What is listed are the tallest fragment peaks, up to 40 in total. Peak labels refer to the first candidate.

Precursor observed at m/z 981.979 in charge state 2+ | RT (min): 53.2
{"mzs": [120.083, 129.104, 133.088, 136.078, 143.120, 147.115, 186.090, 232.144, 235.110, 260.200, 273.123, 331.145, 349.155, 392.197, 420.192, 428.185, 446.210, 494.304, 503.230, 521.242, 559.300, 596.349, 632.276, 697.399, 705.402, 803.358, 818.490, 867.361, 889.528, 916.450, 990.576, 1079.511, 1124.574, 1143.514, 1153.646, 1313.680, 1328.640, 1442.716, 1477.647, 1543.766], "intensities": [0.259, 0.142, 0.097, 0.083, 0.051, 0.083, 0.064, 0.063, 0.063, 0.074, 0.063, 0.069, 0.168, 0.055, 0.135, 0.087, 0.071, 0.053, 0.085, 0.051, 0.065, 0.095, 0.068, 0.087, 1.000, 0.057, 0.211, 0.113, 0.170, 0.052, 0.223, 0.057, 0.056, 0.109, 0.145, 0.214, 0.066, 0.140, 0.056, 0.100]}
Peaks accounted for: 120.08 -> Imm-F; 129.10 -> y1-H2O; 136.08 -> Imm-Y; 147.12 -> y1; 186.09 -> NA internal; 235.11 -> b2; 260.20 -> y2; 273.12 -> SNA internal; 331.15 -> b3-H2O; 349.16 -> b3; 392.20 -> a4; 420.19 -> b4; 446.21 -> PNSF internal; 494.30 -> y4; 503.23 -> b5-H2O; 521.24 -> b5; 632.28 -> b6-H2O; 705.40 -> y6; 818.49 -> y7; 889.53 -> y8; 990.58 -> y9; 1153.65 -> y10; 1313.68 -> y11; 1442.72 -> y12; 1543.77 -> y13
Candidate sequences:
- FSNATEC(+57.02)YTALPNSFIK (confidence 99%)
Elemental formula: C88H131N21O28S; Protein match: LysR family transcriptional regulator (RAK27_17925, A0AAW9JY99); Precursor neutral mass: 1961.943 Da; Order not fixed by the main ion series: F1-S2, P12-N13, S14-F15

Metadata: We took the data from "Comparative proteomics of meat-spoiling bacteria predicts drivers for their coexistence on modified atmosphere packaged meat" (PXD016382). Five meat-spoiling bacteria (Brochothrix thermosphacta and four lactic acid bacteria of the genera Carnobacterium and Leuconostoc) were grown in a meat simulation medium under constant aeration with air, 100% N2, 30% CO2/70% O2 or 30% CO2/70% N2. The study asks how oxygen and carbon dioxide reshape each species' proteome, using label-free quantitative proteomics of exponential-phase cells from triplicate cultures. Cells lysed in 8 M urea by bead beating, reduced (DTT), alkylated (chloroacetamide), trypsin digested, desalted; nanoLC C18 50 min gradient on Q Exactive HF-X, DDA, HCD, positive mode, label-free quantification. Conditions of this sample: material: bacterial cells; medium: meat simulation medium; time: exponential growth phase. The digestion used trypsin. Instrument: Q Exactive HF-X, HCD.